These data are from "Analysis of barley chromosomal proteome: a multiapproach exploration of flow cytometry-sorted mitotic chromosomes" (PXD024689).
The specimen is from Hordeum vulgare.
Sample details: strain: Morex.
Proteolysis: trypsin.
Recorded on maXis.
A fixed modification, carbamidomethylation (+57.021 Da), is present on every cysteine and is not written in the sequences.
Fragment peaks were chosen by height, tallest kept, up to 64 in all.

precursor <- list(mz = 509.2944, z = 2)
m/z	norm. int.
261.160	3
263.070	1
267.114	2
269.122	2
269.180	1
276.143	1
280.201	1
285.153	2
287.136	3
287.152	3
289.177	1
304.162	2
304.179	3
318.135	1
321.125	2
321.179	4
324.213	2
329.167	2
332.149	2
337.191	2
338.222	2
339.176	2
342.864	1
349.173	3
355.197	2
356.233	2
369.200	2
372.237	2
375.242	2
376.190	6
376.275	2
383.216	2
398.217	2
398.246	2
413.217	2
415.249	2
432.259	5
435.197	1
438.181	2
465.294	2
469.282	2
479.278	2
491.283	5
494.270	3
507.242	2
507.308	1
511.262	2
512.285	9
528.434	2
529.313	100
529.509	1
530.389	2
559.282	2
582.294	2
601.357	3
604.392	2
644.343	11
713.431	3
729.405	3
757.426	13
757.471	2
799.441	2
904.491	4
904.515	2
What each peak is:
b2+ 261.16
y2-NH3+ 287.14
y2+ 304.16
int PKE-H2O 337.19
int PKE 355.20
b3-H2O+ 356.23
int FLD 376.19
y3+ 432.26
y4-NH3+ 512.29
y4+ 529.31
y5+ 644.34
y6+ 757.43
y7+ 904.49
Top candidate: IFLDPKER
Posterior probability: 0.99
Could also be: none
Modifications: none; Explained intensity: 61%; Cleavages seen: 6 of 7; From protein: 40S ribosomal protein S7 (F2EG94); Residues: 153-160; Order taken from the database: E7-R8